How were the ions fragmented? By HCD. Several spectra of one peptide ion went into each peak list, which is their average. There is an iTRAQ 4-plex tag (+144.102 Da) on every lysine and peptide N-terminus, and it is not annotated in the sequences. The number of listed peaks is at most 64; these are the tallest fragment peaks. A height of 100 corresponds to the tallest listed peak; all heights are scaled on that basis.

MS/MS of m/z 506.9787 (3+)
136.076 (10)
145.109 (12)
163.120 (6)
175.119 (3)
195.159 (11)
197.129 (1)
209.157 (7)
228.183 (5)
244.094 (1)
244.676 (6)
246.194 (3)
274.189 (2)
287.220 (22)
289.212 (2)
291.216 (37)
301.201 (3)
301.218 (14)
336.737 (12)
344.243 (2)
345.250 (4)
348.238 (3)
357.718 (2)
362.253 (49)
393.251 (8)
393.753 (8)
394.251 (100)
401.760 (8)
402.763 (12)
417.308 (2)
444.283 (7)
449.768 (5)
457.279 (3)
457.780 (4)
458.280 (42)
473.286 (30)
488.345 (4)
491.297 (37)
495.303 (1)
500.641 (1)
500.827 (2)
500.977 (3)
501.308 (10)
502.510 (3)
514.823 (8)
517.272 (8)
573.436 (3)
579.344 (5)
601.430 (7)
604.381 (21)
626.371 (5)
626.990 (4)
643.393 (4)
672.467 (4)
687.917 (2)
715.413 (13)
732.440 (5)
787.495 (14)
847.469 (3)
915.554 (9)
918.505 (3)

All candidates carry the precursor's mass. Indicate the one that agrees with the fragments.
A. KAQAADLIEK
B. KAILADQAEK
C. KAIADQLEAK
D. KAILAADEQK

Answer: C
Matches (b and y ions) = 5 for A, 10 for B, 21 for C and 8 for D.

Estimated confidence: very strong, 99%
Matched peaks: 291.216 = y1, 362.253 = y2, 491.297 = y3, 604.381 = y4, 732.440 = y5, 847.469 = y6, 918.505 = y7, 417.308 = b1, 209.157 = b1^2, 488.345 = b2, 244.676 = b2^2, 601.430 = b3, 301.218 = b3^2, 672.467 = b4, 336.737 = b4^2, 787.495 = b5, 394.251 = b5^2, 915.554 = b6, 458.280 = b6^2, 514.823 = b7^2, 579.344 = b8^2, 274.189 = y1-17, 344.243 = y2-18, 473.286 = y3-18, 715.413 = y5-17, 357.718 = y5-18^2, 449.768 = b6-17^2, 573.436 = a3, 500.977 = precursor-18^3, 501.308 = precursor-17^3, 244.094 = int DQ, 145.109 = tag ion